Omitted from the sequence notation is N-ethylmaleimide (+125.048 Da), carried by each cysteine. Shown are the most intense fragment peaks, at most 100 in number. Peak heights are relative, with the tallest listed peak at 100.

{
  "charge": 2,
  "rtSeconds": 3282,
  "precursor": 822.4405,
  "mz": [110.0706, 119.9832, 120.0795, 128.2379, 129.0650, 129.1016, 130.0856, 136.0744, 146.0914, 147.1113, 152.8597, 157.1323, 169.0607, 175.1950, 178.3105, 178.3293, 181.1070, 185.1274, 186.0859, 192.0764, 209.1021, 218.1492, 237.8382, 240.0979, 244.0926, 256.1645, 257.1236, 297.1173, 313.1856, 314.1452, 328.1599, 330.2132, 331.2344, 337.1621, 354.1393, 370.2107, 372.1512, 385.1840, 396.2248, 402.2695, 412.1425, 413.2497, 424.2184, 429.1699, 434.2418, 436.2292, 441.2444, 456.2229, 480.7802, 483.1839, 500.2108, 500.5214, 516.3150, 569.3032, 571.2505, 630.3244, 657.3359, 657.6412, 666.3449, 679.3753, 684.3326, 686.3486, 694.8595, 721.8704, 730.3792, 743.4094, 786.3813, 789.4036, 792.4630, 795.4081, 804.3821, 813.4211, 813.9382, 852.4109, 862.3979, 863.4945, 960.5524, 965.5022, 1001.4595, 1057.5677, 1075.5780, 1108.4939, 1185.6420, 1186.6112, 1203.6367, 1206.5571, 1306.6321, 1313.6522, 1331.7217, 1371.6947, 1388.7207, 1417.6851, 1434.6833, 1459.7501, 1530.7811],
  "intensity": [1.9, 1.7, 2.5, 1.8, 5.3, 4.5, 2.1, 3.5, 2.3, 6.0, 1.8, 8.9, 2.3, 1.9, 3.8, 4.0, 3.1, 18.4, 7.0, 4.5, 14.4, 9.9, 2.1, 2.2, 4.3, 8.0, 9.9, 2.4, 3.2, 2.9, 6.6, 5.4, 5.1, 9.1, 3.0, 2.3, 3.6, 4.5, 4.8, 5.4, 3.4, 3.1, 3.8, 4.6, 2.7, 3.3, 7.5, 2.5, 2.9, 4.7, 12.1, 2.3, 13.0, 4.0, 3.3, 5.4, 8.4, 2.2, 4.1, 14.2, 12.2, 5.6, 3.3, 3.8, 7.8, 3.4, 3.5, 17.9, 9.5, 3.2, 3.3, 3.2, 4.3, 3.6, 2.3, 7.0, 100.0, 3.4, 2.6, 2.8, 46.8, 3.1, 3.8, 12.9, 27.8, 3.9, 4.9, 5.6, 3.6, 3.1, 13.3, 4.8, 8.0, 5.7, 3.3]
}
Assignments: 147.1113 is y1, 218.1492 is y2, 331.2344 is y3, 402.2695 is y4, 516.3150 is y5, 679.3753 is y6, 792.4630 is y7, 863.4945 is y8, 960.5524 is y9, 480.7802 is y9++, 1075.5780 is y10, 1203.6367 is y11, 666.3449 is y12++, 1388.7207 is y13, 694.8595 is y13++, 1459.7501 is y14, 730.3792 is y14++, 1530.7811 is y15, 185.1274 is b2, 256.1645 is b3, 313.1856 is b4, 441.2444 is b5, 569.3032 is b6, 684.3326 is b7, 852.4109 is b9, 965.5022 is b10, 1313.6522 is b13, 129.1016 is y1-H2O, 130.0856 is y1-NH3, 1057.5677 is y10-H2O, 1185.6420 is y11-H2O, 1186.6112 is y11-NH3, 657.3359 is y12-H2O++, 1371.6947 is y13-NH3, 686.3486 is y13-NH3++, 721.8704 is y14-NH3++, 424.2184 is b5-NH3, 157.1323 is a2, 413.2497 is a5, 813.4211 is precursor-H2O++, 813.9382 is precursor-NH3++, 129.0650 is int. AG, 186.0859 is int. GQ, 244.0926 is int. QD, 257.1236 is int. QQ, 314.1452 is int. GQQ, 328.1599 is int. AAGQ, 372.1512 is int. QQD, 385.1840 is int. AGQQ, 429.1699 is int. GQQD, 630.3244 is int. PALYNA, 136.0744 is imm(Y)
Sequence: IAAGQQDPALYNALAK - very strong
Modifications: none
Stretches of unproven order: none

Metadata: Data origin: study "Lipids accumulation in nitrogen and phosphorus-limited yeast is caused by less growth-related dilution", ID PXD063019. The study's record names Yarrowia lipolytica and Rhodotorula toruloides. Enzyme: trypsin. Spectra were acquired by HCD fragmentation.